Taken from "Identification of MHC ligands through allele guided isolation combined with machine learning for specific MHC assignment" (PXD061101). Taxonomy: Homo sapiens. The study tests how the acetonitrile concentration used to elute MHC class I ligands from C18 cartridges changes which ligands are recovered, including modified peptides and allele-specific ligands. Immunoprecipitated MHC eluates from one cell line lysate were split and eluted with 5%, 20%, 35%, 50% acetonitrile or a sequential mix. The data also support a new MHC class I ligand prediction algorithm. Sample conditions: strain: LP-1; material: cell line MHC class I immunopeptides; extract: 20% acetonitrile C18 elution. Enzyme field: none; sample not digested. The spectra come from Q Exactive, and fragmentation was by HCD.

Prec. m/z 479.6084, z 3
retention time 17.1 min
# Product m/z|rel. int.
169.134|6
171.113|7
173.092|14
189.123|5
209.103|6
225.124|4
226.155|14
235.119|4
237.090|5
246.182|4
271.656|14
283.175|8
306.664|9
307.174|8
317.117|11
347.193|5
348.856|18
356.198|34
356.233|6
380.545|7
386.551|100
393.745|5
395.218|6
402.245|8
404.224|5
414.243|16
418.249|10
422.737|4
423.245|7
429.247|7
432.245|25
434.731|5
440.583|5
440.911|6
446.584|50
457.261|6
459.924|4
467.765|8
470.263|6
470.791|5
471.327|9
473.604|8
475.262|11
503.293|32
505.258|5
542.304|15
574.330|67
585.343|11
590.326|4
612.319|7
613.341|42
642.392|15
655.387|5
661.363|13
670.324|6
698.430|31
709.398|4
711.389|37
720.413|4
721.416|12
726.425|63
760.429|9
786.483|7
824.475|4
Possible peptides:
#1 RGTVQALHATGARV, very strong
Modified residues: none
Molecular formula: C60H105N23O18
Theoretical neutral mass: 1435.8008 Da
Error: +1.8 ppm
Explained intensity: 52%
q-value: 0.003
Protein match: L-xylulose reductase (DCXR, Q7Z4W1)
Protein positions: 21-34
Organism: Homo sapiens
Fragment ions: internal-AT 173.09, internal-HA 209.10, b5++ 271.66, b6++ 307.17, y7-H2O++ 347.19, y7++ 356.20, y4 402.25, y8-NH3++ 404.22, b4 414.24, b8-H2O++ 423.25, b8++ 432.25, b9++ 467.77, precursor-H2O+++ 473.60, y5 503.29, b5 542.30, y6 574.33, a6 585.34, b6 613.34, a7 698.43, b7-NH3 709.40, y7 711.39, b7 726.43, y8 824.48